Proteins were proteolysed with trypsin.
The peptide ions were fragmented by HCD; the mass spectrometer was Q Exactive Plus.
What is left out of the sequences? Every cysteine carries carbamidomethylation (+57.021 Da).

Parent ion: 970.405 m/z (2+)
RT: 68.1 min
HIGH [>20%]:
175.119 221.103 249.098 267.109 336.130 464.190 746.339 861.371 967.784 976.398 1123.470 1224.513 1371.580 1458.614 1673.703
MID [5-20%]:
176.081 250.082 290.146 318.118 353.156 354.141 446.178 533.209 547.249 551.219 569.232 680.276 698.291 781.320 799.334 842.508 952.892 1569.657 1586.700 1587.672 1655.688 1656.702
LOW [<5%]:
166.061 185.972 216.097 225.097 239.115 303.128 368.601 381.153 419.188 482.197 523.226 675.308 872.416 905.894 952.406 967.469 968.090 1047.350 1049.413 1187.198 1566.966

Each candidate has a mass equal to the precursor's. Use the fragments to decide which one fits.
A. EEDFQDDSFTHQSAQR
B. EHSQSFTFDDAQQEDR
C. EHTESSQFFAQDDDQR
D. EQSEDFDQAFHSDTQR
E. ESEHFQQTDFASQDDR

Answer: B
Per candidate, the matched b and y ions number 2 for A, 18 for B, 5 for C, 2 for D and 3 for E.

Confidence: very strong, 99%
Identified fragments: 175.119 [y1], 216.097 [internal SQ], 225.097 [internal HS], 239.115 [a2], 249.098 [b2-H2O], 267.109 [b2], 290.146 [y2], 303.128 [internal SQS], 336.130 [b3-H2O], 353.156 [internal HSQ], 354.141 [b3], 419.188 [y3], 464.190 [b4-H2O], 482.197 [b4], 547.249 [y4], 551.219 [b5-H2O], 569.232 [b5], 675.308 [y5], 698.291 [b6-H2O], 746.339 [y6], 799.334 [b7-H2O], 861.371 [y7], 905.894 [y15(2+)], 976.398 [y8], 1123.470 [y9], 1224.513 [y10], 1371.580 [y11], 1458.614 [y12], 1569.657 [y13-NH3], 1655.688 [y14-H2O], 1656.702 [y14-H2O isotope], 1673.703 [y14]